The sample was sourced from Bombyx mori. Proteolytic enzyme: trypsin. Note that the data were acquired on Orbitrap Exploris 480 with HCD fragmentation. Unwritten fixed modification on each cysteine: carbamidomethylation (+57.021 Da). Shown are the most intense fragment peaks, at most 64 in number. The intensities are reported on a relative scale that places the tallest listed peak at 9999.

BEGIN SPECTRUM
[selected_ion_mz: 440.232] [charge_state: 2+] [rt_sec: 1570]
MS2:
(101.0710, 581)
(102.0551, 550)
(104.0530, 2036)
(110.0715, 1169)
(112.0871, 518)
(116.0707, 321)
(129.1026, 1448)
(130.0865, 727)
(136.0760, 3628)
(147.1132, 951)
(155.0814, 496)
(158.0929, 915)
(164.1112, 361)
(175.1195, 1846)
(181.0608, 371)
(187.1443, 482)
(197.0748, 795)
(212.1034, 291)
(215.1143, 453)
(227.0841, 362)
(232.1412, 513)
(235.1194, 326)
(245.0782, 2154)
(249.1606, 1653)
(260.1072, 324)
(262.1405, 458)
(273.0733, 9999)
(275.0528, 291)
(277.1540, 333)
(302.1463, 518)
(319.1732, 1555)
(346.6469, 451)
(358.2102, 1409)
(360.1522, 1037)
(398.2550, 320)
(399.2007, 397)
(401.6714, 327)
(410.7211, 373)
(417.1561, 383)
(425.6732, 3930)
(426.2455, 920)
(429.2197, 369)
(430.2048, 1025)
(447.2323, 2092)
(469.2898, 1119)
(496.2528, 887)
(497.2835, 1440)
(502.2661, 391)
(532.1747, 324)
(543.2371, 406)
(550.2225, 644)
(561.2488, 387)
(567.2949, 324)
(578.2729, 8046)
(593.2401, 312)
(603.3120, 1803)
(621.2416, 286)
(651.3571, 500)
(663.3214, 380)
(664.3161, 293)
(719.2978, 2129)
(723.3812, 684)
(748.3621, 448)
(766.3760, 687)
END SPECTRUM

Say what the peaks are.
y(1)-H2O = 129.1026, y(1)-NH3 = 130.0865, Y immonium = 136.0760, y(1) = 147.1132, a(2) = 249.1606, b(2) = 277.1540, y(3) = 358.2102, y(5) = 502.2661, y(6) = 603.3120, y(7)-H2O = 748.3621, y(7) = 766.3760

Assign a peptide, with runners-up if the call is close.
IYTGSPNK (99%)